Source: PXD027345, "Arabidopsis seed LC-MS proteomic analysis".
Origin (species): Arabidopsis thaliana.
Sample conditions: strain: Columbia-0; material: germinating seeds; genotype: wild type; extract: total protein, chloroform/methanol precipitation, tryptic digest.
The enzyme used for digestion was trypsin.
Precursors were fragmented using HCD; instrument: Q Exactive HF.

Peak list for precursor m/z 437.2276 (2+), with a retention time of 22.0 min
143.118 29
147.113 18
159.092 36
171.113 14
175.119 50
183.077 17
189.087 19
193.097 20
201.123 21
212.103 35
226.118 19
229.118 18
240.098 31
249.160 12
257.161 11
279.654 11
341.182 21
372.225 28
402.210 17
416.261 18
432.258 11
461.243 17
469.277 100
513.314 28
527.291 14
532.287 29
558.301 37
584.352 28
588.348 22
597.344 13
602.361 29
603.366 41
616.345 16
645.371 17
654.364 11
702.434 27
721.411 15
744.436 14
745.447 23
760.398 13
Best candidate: (+42.01)-ASGFPPQK
ID confidence: 99%
Modifications: acetylation on the N-terminus
Chemical formula: C40H60N10O12
Theoretical neutral mass: 872.4392 Da
Error: +1.6 ppm
Share of listed intensity explained: 25%
Bonds covered: 5 of 7
Protein: Glucose and ribitol dehydrogenase homolog 2 (At3g05260, Q9MA93)
Protein's organism: Arabidopsis thaliana
Precursor neutral mass: 872.441 Da
Order not fixed by the main ion series: S2-G3, P6-Q7
Peak labels: 147.113 [y1]; 372.225 [y3]; 469.277 [y4]; 616.345 [y5]; 760.398 [y7]; 257.161 [y2-H2O]; 183.077 [b2-H2O]; 240.098 [b3-H2O]